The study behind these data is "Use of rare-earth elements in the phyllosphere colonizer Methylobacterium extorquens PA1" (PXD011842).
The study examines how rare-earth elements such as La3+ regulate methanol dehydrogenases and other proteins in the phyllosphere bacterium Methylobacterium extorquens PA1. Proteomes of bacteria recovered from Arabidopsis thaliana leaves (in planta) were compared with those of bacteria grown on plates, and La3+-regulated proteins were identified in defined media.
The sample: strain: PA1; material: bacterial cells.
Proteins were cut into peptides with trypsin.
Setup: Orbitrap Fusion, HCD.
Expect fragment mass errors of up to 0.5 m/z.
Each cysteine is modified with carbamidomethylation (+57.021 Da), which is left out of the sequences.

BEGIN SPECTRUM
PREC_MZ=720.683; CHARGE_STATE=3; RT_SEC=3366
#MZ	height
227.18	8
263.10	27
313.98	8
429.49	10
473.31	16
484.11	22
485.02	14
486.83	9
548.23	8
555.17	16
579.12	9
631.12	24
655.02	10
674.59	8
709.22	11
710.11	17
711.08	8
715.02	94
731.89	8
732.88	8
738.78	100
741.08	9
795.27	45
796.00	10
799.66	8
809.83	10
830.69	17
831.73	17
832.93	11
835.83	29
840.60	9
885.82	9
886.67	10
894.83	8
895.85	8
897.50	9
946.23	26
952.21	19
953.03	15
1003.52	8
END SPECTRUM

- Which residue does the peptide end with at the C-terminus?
  Arginine, symbol R.

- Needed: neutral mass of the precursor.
  Taking the proton mass 1.00728 off the m/z and then multiplying by 3 gives 2159.027 Da.

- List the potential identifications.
  QEDQALGPYADDLRDQGIR, probability 99%

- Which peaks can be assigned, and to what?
  738.78: y(13)++; 715.02: parent-H2O+++; 795.27: y(14)++; 484.11: b(4)-NH3; 952.21: y(17)++; 830.69: y(15)++; 710.11: y(12)++; 555.17: b(5)-NH3; 473.31: y(4); 429.49: y(7)++; 486.83: y(8)++ or y(13)-H2O+++; 894.83: y(16)++